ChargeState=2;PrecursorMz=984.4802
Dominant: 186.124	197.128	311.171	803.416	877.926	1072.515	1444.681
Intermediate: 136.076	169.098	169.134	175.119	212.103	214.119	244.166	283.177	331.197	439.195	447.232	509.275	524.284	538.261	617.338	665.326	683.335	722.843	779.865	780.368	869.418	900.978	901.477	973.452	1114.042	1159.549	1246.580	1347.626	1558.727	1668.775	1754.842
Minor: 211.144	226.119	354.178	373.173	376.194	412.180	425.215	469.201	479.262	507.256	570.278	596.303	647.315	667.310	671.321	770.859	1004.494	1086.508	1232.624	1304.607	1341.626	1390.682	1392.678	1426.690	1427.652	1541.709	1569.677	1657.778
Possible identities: {"NVPVNPTSSPGDWGLANSR": "99%"}
PTMs: none; Theoretical neutral mass: 1966.9497 Da; Share of listed intensity explained: 81%; Cleavages seen: 13 of 18; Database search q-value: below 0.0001; Protein match: Nuclear receptor coactivator 3 (Ncoa3, O09000); Observed mass: 1966.946 Da; Residues the ladder does not order: N1-V2, P10-D12, G14-L15, N17-S18
Ions assigned: y(1) (175.119), y(3) (376.194), y(4) (447.232), y(6) (617.338), y(7) (803.416), y(10) (1072.515), y(11) (1159.549), y(12) (1246.580), y(13) (1347.626), y(14) (1444.681), y(14) 2+ (722.843), y(15) (1558.727), y(15) 2+ (779.865), y(16) (1657.778), y(17) (1754.842), y(17) 2+ (877.926), b(2) (214.119), b(3) (311.171), b(5) (524.284), y(14)-NH3 (1427.652), y(15)-NH3 (1541.709), y(15)-H2O 2+ (770.859), y(17)-NH3 2+ (869.418), b(5)-NH3 (507.256), a(2) (186.124), a(3) (283.177), VP-CO internal (169.134), VP internal (197.128), NP internal (212.103), PTSS internal (373.173), PVNPT internal (509.275), PVNPTS internal (596.303), y(15) 2+ iso1 (780.368)

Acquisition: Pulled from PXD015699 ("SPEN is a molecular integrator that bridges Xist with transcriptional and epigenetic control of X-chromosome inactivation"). Organism(s): Mus musculus. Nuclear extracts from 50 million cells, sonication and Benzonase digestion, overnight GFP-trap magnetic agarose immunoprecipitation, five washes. Sample conditions: material: nuclear extract; extract: GFP-trap immunoprecipitate. The peptides come from proteins digested with trypsin. Data were collected with HCD fragmentation on Q Exactive HF-X.